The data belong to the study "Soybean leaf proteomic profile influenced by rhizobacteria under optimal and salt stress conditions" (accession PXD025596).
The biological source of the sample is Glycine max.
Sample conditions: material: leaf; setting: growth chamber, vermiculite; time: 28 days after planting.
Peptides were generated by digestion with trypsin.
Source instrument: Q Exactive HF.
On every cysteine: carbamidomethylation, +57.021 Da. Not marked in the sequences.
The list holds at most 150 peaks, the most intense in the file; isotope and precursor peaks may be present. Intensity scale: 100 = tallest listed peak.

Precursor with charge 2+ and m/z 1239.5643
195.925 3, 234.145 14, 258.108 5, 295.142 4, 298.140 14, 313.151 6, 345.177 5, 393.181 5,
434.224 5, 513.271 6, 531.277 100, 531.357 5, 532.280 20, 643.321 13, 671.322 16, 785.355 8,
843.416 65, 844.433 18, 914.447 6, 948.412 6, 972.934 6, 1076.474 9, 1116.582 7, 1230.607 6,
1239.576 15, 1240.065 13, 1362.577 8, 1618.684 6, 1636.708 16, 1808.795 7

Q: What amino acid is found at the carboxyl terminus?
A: That is lysine (K).

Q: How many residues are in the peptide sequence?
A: Its length is 23 residues.

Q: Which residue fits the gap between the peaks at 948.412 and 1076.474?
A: gap=128.062; residue=glutamine (Q); residue mass=128.059

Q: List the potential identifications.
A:
1) AADYLHNYQGDNTTAPSQPAESK, probability 0.99

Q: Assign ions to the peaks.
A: 234.145 [y(2)], 258.108 [b(3)], 295.142 [int. PSQ-H2O], 298.140 [int. PAE], 313.151 [int. PSQ], 345.177 [y(3)-H2O], 434.224 [y(4)], 513.271 [y(5)-H2O], 531.277 [y(5)], 532.280 [y(5) 13C], 643.321 [a(6)], 671.322 [b(6)], 785.355 [b(7)], 843.416 [y(8)], 914.447 [y(9)], 948.412 [b(8)], 972.934 [y(18)++], 1076.474 [b(9)], 1230.607 [y(12)], 1362.577 [b(12)], 1618.684 [b(15)-NH3]

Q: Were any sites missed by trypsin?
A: The peptide contains none.

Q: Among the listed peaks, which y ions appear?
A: y2, y4, y5, y8, y9, y12 and y18.

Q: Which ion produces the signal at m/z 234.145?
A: The peak at m/z 234.145 is y(2): the last 2 residues (SK), charge 1+.

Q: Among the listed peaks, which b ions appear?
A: b3, b6, b7, b8, b9 and b12.